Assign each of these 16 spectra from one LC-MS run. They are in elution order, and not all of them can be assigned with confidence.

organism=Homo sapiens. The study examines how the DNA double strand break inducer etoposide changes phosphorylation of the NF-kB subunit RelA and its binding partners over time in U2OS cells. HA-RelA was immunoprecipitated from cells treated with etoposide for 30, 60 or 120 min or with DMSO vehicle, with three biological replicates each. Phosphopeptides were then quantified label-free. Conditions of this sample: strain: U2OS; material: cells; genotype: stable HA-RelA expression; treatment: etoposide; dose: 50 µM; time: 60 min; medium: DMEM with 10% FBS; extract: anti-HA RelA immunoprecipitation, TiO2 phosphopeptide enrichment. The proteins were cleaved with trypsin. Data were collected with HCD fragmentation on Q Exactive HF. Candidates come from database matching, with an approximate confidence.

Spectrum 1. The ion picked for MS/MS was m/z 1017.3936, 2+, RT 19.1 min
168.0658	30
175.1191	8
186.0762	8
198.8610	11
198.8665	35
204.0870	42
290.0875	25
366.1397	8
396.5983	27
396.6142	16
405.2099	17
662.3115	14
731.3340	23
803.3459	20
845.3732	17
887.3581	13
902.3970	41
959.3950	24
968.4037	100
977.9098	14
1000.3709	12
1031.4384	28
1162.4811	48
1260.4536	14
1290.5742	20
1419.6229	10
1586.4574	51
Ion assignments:
y1: 175.12
y3: 405.21
y5: 662.31
y8: 1000.37
y10: 1260.45
y6-H3PO4: 731.33
y7-H3PO4: 845.37
y8-H3PO4: 902.40
y9-H3PO4: 1031.44
y10-H3PO4: 1162.48
y11-H3PO4: 1290.57
y12-H3PO4: 1419.62
y14-H3PO4^2+: 803.35
b8-H2O: 887.36
p-H3PO4^2+: 968.40
First choice: TNDGEEKMEGNS[+79.9663]QETER (almost certain)
Intensity explained: 57%
Neutral mass: 2032.773 Da

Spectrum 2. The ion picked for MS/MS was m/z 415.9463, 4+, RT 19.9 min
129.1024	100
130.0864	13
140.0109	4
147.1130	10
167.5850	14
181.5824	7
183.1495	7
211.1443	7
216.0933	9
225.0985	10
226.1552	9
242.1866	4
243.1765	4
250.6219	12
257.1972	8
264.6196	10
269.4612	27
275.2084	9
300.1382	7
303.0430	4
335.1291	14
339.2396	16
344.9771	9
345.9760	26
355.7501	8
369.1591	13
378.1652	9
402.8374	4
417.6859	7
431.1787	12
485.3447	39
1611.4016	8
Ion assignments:
y1: 147.11
y2: 275.21
y4: 485.34
y4^2+: 243.18
y6^2+: 355.75
b2: 225.10
b3^2+: 181.58
y1-H2O: 129.10
y1-NH3: 130.09
y2-H2O: 257.20
b4-H3PO4: 431.18
b4-H3PO4^2+: 216.09
b5-H3PO4^2+: 264.62
b6-H3PO4^2+: 300.14
internal KPL: 339.24
First choice: HSHS[+79.9663]PASS[+79.9663]PKPLKK (more likely than not); alternatively HSHS[+79.9663]PAS[+79.9663]SPKPLKK (less likely)
Neutral mass: 1659.756 Da

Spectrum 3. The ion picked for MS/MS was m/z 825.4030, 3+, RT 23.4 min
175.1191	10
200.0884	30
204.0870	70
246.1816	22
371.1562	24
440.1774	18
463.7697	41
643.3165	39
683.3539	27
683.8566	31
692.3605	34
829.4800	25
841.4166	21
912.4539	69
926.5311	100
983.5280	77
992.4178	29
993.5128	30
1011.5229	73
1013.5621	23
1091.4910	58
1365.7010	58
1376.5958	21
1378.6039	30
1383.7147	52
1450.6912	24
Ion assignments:
y2: 246.18
y7: 829.48
y8: 926.53
y8^2+: 463.77
y9: 1013.56
b6: 643.32
b8: 841.42
b9: 912.45
b10: 1011.52
y13-H3PO4: 1365.70
y13-H3PO4^2+: 683.35
b10-H2O: 993.51
b15-H3PO4: 1450.69
a10: 983.53
y13-H3PO4^2+ 13C: 683.86
First choice: RSSQPSPTAVPAS[+79.9663]DSPPTKQEVK (about even); alternatively RSSQPSPTAVPASDS[+79.9663]PPTKQEVK (less likely); alternatively RSSQPSPT[+79.9663]AVPASDSPPTKQEVK (less likely)
Neutral mass: 2473.187 Da

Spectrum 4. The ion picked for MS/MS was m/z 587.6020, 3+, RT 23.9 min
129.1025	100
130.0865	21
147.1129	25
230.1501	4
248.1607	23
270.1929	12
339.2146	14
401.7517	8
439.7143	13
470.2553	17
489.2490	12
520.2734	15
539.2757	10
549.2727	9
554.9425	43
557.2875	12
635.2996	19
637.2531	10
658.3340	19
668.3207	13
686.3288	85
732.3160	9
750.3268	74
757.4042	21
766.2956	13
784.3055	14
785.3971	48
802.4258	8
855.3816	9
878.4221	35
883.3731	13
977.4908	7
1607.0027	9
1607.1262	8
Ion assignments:
y1: 147.11
y2: 248.16
y5: 520.27
y6: 635.30
y7: 750.33
y8: 878.42
y8^2+: 439.71
y9: 977.49
y9^2+: 489.25
b2: 270.19
b6: 784.31
b7: 883.37
y1-H2O: 129.10
y1-NH3: 130.09
y2-H2O: 230.15
y7-H2O: 732.32
b3-H3PO4: 339.21
b4-H3PO4: 470.26
b5-H3PO4: 557.29
b5-H2O: 637.25
b6-H3PO4: 686.33
b6-H2O: 766.30
b7-H3PO4: 785.40
a7: 855.38
p-H3PO4^3+: 554.94
First choice: RLS[+79.9663]MSEVKDDNSATK (almost certain)
Intensity explained: 86%
Neutral mass: 1759.784 Da

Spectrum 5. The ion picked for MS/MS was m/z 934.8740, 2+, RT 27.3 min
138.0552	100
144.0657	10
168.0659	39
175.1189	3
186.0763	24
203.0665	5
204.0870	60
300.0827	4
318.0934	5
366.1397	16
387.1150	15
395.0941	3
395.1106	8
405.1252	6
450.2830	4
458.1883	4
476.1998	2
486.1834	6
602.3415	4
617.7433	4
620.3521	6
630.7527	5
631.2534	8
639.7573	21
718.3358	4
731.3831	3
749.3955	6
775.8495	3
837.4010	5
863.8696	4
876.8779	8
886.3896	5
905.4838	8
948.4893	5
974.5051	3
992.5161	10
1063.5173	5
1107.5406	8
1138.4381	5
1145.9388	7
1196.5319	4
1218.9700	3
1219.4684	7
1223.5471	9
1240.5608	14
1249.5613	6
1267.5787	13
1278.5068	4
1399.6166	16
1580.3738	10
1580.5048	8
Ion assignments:
y3: 450.28
y5: 718.34
b2: 203.07
b3: 318.09
b4: 405.13
y5-H3PO4: 620.35
y6-H3PO4: 749.40
y8-H3PO4: 905.48
y9-H3PO4: 992.52
y10-H3PO4: 1107.54
y11-H3PO4: 1267.58
b3-H2O: 300.08
b4-H2O: 387.12
b5-H2O: 486.18
First choice: DSDSVC[+57.0215]DSGVETS[+79.9663]FRK (more likely than not); alternatively DSDSVC[+57.0215]DSGVET[+79.9663]SFRK (less likely)
Neutral mass: 1867.733 Da

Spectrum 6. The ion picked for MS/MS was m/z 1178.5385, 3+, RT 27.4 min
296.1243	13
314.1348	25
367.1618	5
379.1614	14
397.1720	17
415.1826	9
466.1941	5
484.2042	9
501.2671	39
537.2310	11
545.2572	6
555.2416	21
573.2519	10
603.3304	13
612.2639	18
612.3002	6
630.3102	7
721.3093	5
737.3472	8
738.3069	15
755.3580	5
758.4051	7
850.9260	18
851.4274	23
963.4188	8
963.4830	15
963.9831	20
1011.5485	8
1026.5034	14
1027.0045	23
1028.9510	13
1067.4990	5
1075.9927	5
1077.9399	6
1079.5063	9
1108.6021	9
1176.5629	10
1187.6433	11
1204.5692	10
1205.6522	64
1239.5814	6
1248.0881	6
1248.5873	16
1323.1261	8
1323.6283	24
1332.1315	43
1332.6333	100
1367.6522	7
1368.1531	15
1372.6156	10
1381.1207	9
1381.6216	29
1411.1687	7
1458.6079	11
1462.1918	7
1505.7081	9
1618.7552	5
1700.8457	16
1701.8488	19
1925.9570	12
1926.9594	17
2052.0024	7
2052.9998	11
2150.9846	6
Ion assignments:
y4: 501.27
y5: 630.31
y6: 758.41
y9: 1011.55
y10: 1108.60
y11: 1205.65
y11^2+: 603.33
y15: 1700.85
y15^2+: 850.93
y17: 1925.96
y17^2+: 963.48
y26^2+: 1381.12
y5-H2O: 612.30
y11-H2O: 1187.64
y19-H3PO4: 2052.00
y19-H3PO4^2+: 1026.50
y23-H3PO4^2+: 1204.57
y24-H3PO4^2+: 1248.09
y26-H3PO4^2+: 1332.13
y26-NH3^2+: 1372.62
y27-H3PO4^2+: 1367.65
y28-H3PO4^2+: 1411.17
b8-H2O: 755.36
b12-H2O: 1067.50
internal PES-H2O: 296.12
internal PES: 314.13
internal PEST: 415.18
internal EPQE: 484.20
internal PESTSA: 573.25
internal PQPC[+57.0215]TH: 721.31
y15^2+ 13C: 851.43
y17^2+ 13C: 963.98
y19-H3PO4^2+ 13C: 1027.00
y24-H3PO4^2+ 13C: 1248.59
y26-H3PO4^2+ 13C: 1332.63
y27-H3PO4^2+ 13C: 1368.15
y15 13C: 1701.85
y17 13C: 1926.96
y19-H3PO4 13C: 2053.00
First choice: SLPESTSAPASGPSDGS[+79.9663]PQPC[+57.0215]THPPGPVKEPQEK (highly likely)
Intensity explained: 71%
Neutral mass: 3532.594 Da

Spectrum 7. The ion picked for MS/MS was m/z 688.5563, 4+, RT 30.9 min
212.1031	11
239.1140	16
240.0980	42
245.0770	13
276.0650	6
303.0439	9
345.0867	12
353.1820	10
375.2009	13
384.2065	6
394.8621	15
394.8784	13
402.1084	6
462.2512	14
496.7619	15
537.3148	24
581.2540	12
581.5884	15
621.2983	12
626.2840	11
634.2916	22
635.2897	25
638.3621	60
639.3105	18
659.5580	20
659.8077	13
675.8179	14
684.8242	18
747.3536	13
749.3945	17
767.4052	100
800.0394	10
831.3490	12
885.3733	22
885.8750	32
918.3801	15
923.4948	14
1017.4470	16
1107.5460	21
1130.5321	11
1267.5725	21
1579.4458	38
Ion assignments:
y4: 537.31
y5: 638.36
y6: 767.41
y6^2+: 384.21
y8: 923.49
y8^2+: 462.25
y6-H2O: 749.39
y6-H2O^2+: 375.20
y9-H3PO4^2+: 496.76
y10-H3PO4: 1107.55
y11-H3PO4: 1267.57
y11-H3PO4^2+: 634.29
b2-H2O: 239.11
b2-NH3: 240.10
b3-NH3: 353.18
b11-H2O^2+: 635.29
b12-H2O^2+: 684.82
internal DE: 245.08
internal C[+57.0215]D: 276.07
First choice: QQIDELRDSDSVC[+57.0215]DS[+79.9663]GVETSFRK (highly likely)
Intensity explained: 56%
Neutral mass: 2750.196 Da

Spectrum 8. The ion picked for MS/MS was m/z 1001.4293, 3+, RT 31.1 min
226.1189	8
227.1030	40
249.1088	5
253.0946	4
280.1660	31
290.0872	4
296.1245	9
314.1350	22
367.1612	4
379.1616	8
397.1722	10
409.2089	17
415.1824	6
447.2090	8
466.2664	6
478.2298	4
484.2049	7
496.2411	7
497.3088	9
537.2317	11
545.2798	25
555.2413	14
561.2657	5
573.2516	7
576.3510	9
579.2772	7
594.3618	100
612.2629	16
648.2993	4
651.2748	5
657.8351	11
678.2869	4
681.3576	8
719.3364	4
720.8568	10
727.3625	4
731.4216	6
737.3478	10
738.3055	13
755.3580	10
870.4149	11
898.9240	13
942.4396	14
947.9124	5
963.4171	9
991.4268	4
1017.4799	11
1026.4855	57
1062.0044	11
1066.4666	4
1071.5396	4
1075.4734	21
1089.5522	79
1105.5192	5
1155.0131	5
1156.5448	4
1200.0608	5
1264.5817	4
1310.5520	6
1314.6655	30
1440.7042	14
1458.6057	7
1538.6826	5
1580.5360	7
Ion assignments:
y5: 497.31
y6: 594.36
y7: 731.42
y10: 1089.55
y10^2+: 545.28
y12: 1314.67
y12^2+: 657.84
y14: 1538.68
y18^2+: 947.91
y19^2+: 991.43
y21^2+: 1075.47
y10-H2O: 1071.54
y14-H3PO4: 1440.70
y14-H3PO4^2+: 720.86
y17-H3PO4^2+: 870.41
y18-H3PO4^2+: 898.92
y19-H3PO4^2+: 942.44
y21-H3PO4^2+: 1026.49
y21-H2O^2+: 1066.47
y22-H3PO4^2+: 1062.00
y23-H3PO4^2+: 1105.52
b3-H3PO4: 280.17
b4-H3PO4: 409.21
b5-H3PO4: 496.24
b8-H3PO4: 755.36
a2: 253.09
internal PQ: 226.12
internal PE: 227.10
internal PES-H2O: 296.12
internal PES: 314.14
internal PEST: 415.18
internal PESTSA: 573.25
First choice: S[+79.9663]LPESTSAPASGPSDGS[+79.9663]PQPC[+57.0215]THPPGPVK (more likely than not); alternatively SLPES[+79.9663]TSAPASGPSDGS[+79.9663]PQPC[+57.0215]THPPGPVK (less likely)
Neutral mass: 3001.266 Da

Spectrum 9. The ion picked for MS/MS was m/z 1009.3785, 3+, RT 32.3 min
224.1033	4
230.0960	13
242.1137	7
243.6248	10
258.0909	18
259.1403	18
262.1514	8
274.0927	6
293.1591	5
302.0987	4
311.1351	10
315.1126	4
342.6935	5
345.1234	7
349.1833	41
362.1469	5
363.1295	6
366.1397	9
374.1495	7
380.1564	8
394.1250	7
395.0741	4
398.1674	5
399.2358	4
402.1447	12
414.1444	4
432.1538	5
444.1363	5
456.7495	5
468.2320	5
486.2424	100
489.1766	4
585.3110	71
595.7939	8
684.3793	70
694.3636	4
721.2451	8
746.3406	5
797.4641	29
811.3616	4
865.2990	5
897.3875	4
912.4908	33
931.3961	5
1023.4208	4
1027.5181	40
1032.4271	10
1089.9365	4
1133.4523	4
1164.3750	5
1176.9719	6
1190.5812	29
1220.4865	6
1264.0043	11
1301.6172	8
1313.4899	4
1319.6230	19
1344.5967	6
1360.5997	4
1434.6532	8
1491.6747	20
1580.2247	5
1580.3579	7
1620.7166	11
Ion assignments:
y2: 262.15
y3: 349.18
y4: 486.24
y4^2+: 243.62
y5: 585.31
y5^2+: 293.16
y6: 684.38
y6^2+: 342.69
y7: 797.46
y7^2+: 399.24
y8: 912.49
y8^2+: 456.75
y9: 1027.52
y10: 1190.58
y10^2+: 595.79
y11: 1319.62
y12: 1434.65
y13: 1491.67
y13^2+: 746.34
y14: 1620.72
b3: 242.11
b4: 402.14
b5: 489.18
b9: 865.30
y4-H2O: 468.23
y11-H2O: 1301.62
y17-H3PO4^2+: 931.40
y19-H3PO4^2+: 1032.43
y20-H3PO4^2+: 1089.94
y21-H3PO4^2+: 1133.45
y22-H3PO4^2+: 1176.97
y23-H3PO4^2+: 1220.49
y24-H3PO4^2+: 1264.00
b3-H2O: 224.10
a4: 374.15
internal PC[+57.0215]-CO: 230.10
internal PC[+57.0215]: 258.09
internal GDE: 302.10
internal GPC[+57.0215]: 315.11
internal PC[+57.0215]S: 345.12
internal YDD: 394.13
internal PC[+57.0215]SS: 432.15
First choice: SGPC[+57.0215]SSSSDSDS[+79.9663]GDEGDEYDDIVVHSSR (highly likely); alternatively SGPC[+57.0215]SSSSDS[+79.9663]DSGDEGDEYDDIVVHSSR (less likely)
Intensity explained: 83%
Neutral mass: 3025.114 Da

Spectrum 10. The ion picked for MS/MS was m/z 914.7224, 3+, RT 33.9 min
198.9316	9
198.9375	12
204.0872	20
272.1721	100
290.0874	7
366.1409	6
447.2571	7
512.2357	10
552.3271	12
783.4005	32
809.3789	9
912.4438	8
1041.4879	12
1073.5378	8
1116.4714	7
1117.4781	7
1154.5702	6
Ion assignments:
y2: 272.17
y7: 783.40
y8: 912.44
y9: 1041.49
y10: 1154.57
b6-H3PO4: 552.33
b11-H3PO4: 1116.47
internal PLGED: 512.24
b11-H3PO4 13C: 1117.48
First choice: LGRGS[+79.9663]VSDC[+57.0215]SDGTSELEEPLGEDPR (about even); alternatively LGRGSVS[+79.9663]DC[+57.0215]SDGTSELEEPLGEDPR (less likely); alternatively LGRGSVSDC[+57.0215]S[+79.9663]DGTSELEEPLGEDPR (less likely)
Neutral mass: 2741.145 Da

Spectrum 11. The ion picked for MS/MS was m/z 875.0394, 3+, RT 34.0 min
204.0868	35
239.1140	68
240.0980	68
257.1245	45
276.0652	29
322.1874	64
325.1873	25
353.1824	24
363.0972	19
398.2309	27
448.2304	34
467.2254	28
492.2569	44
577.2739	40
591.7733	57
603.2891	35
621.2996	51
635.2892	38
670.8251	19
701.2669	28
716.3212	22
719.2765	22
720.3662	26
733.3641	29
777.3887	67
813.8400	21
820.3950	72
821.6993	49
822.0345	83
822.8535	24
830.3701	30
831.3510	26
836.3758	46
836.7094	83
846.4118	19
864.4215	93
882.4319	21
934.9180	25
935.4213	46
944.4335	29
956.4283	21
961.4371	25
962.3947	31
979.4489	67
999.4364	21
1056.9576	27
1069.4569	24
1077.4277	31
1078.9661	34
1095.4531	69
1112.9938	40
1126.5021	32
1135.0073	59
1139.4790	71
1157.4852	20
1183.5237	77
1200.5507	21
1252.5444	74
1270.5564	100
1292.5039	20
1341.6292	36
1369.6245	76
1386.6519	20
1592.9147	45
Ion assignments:
y2: 322.19
y5: 719.28
y8: 962.39
y9: 1077.43
b2: 257.12
b10: 1200.55
b12: 1386.65
b14^2+: 831.35
y4-H3PO4: 492.26
y5-H3PO4: 621.30
y5-H2O: 701.27
y6-H3PO4: 720.37
y7-H3PO4: 777.39
y8-H3PO4: 864.42
y9-H3PO4: 979.45
y10-H3PO4: 1139.48
y17-H3PO4^2+: 956.43
y20-H3PO4^2+: 1135.01
b2-H2O: 239.11
b2-NH3: 240.10
b3-NH3: 353.18
b4-H2O: 467.23
b10-NH3: 1183.52
b10-H2O^2+: 591.77
b11-NH3: 1270.56
b11-H2O^2+: 635.29
b12-NH3: 1369.62
internal C[+57.0215]D: 276.07
internal C[+57.0215]DS: 363.10
First choice: QQIDELRDSDSVC[+57.0215]DSGVETS[+79.9663]FR (highly likely)
Intensity explained: 52%
Neutral mass: 2622.096 Da

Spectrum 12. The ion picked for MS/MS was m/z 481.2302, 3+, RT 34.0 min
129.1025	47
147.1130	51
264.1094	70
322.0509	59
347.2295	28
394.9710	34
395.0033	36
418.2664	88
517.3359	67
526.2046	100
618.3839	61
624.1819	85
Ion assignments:
y1: 147.11
y3: 347.23
y4: 418.27
y5: 517.34
y6: 618.38
b5: 624.18
y1-H2O: 129.10
b3-H3PO4: 264.11
b5-H3PO4: 526.20
First choice: S[+79.9663]GHFDVTTVASIK (almost certain)
Intensity explained: 82%
Neutral mass: 1440.669 Da

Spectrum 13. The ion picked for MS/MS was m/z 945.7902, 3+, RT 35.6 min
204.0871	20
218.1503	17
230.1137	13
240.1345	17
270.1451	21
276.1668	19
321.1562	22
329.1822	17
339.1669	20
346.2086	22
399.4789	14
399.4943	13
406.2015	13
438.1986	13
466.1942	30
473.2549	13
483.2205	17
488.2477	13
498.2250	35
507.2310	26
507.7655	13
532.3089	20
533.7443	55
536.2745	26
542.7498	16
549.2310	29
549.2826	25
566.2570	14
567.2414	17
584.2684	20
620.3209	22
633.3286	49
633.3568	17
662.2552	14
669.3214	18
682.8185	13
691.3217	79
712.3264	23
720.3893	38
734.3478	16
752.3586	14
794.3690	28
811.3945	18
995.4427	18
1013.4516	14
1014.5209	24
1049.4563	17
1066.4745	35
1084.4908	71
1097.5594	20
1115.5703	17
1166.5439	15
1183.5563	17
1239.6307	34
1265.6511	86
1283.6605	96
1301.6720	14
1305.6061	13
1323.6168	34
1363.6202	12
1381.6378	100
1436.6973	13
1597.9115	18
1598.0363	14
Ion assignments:
y2: 218.15
y3: 346.21
y5: 532.31
y6: 633.36
y7: 720.39
y9^2+: 473.25
y13: 1381.64
y13^2+: 691.32
b5: 483.22
b6: 584.27
b7: 712.33
b8: 811.39
b10: 1013.45
b11: 1084.49
b12: 1183.56
y3-NH3: 329.18
y10-H3PO4: 1014.52
y10-H3PO4^2+: 507.77
y11-H3PO4: 1115.57
y13-H3PO4: 1283.66
y13-H2O: 1363.62
b5-NH3: 466.19
b6-H2O: 566.26
b6-NH3: 567.24
b8-NH3: 794.37
b10-H2O: 995.44
b11-H2O: 1066.47
b14-H2O: 1323.62
b15-H2O: 1436.70
a2: 230.11
internal PAT: 270.15
internal PATS[+79.9663]PQ: 662.26
First choice: QEGPATQVDSAVGTLPATS[+79.9663]PQSTSVQAK (almost certain)
Intensity explained: 55%
Neutral mass: 2834.349 Da

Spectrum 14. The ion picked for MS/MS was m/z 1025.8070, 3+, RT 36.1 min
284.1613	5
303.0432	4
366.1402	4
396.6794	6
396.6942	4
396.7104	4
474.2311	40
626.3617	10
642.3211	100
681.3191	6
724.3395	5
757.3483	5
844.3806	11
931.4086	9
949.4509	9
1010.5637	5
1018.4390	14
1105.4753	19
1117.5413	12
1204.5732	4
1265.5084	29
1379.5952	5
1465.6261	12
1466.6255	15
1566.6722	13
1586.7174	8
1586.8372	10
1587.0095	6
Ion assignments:
y4: 474.23
y6: 642.32
y7: 757.35
y8: 844.38
y9: 931.41
y10: 1018.44
y11: 1105.48
y12: 1265.51
y14: 1465.63
y15: 1566.67
b6: 724.34
b9: 949.45
b6-H3PO4: 626.36
b11-H2O: 1117.54
b12-H2O: 1204.57
y14 13C: 1466.63
First choice: VTSLRS[+79.9663]PGASVSSSLTSLC[+57.0215]SSSSDPAPSDR (more likely than not); alternatively VTS[+79.9663]LRSPGASVSSSLTSLC[+57.0215]SSSSDPAPSDR (less likely); alternatively VT[+79.9663]SLRSPGASVSSSLTSLC[+57.0215]SSSSDPAPSDR (less likely)
Neutral mass: 3074.399 Da

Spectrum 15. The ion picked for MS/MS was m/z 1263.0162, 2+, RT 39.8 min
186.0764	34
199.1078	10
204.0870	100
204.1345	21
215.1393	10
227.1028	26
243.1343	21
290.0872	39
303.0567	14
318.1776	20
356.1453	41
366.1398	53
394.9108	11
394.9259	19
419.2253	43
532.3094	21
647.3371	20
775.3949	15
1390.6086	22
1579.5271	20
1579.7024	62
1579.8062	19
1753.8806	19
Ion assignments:
y2: 204.13
y3: 318.18
y4: 419.23
y5: 532.31
y6: 647.34
y7: 775.39
b2: 243.13
y13-H3PO4: 1390.61
a2: 215.14
internal PEE: 356.15
First choice: ELYPEEFETDSS[+79.9663]DQQDITNGK (about even); alternatively ELYPEEFETDS[+79.9663]SDQQDITNGK (less likely); alternatively ELYPEEFET[+79.9663]DSSDQQDITNGK (less likely)
Neutral mass: 2524.018 Da

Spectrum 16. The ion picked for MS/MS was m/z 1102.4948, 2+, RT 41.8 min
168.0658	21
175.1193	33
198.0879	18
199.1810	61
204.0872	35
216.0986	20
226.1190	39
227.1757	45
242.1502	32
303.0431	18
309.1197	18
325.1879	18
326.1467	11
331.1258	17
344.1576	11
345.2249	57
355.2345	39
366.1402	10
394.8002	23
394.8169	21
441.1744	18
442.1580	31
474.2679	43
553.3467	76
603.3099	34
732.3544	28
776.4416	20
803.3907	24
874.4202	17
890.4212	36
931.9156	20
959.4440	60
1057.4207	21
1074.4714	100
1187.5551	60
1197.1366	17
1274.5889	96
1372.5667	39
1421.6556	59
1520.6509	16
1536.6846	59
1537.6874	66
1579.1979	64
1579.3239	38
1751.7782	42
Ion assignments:
y1: 175.12
y3: 345.22
y4: 474.27
y5: 603.31
y6: 732.35
y7: 803.39
y8: 890.42
y9: 1057.42
y12: 1372.57
b2: 227.18
b3: 355.23
y9-H3PO4: 959.44
y10-H3PO4: 1074.47
y11-H3PO4: 1187.56
y12-H3PO4: 1274.59
y13-H3PO4: 1421.66
y14-H3PO4: 1536.68
y16-H3PO4: 1751.78
a2: 199.18
internal QS-H2O: 198.09
internal QS: 216.10
internal LQ: 242.15
internal QSQ-H2O: 326.15
internal SQD: 331.13
internal QSQ: 344.16
y14-H3PO4 13C: 1537.69
First choice: ILQSQDFSLDS[+79.9663]SAEEEGLR (highly likely); alternatively ILQSQDFSLDSS[+79.9663]AEEEGLR (less likely)
Intensity explained: 68%
Neutral mass: 2202.975 Da